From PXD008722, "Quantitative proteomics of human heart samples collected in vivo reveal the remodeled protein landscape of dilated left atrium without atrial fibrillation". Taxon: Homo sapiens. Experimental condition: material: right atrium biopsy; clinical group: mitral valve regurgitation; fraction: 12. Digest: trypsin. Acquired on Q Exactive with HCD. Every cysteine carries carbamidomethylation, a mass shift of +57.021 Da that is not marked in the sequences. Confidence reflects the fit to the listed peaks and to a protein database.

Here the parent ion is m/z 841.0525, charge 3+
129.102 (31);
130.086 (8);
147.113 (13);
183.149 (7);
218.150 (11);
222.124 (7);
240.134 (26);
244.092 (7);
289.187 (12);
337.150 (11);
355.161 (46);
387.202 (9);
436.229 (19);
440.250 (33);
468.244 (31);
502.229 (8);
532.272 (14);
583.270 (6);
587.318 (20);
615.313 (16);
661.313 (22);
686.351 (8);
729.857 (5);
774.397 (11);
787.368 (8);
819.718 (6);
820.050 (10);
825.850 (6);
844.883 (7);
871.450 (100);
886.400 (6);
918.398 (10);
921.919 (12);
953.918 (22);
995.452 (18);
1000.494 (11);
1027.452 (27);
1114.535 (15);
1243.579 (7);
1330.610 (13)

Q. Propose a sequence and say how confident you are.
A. (pyro)-QKDIFAM(ox)DDKSENEPIENEAAK
Match confidence: 0.99
Next best: -

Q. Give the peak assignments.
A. 147.113 (y1) | 218.150 (y2) | 289.187 (y3) | 532.272 (y5) | 661.313 (y6) | 774.397 (y7) | 871.450 (y8) | 436.229 (y8^2) | 1000.494 (y9) | 1114.535 (y10) | 1243.579 (y11) | 1330.610 (y12) | 729.857 (y13^2) | 787.368 (y14^2) | 844.883 (y15^2) | 918.398 (y16^2) | 953.918 (y17^2) | 1027.452 (y18^2) | 240.134 (b2) | 355.161 (b3) | 468.244 (b4) | 615.313 (b5) | 686.351 (b6) | 825.850 (b14^2) | 129.102 (y1-H2O) | 130.086 (y1-NH3) | 886.400 (y16-CH4SO^2) | 995.452 (y18-CH4SO^2) | 222.124 (b2-H2O) | 337.150 (b3-H2O) | 921.919 (b16-H2O^2) | 440.250 (a4) | 587.318 (a5) | 819.718 (precursor-CH4SO^3) | 244.092 (EN internal) | 583.270 (PIENE internal) | 820.050 (precursor-CH4SO^3+i)

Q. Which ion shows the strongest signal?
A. Ion: y8. m/z: 871.450. Corresponds to the last 8 residues (PIENEAAK), charge 1+.

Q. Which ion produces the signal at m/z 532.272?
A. Ion y5 is the peak at m/z 532.272: the last 5 residues (NEAAK), charge 1+.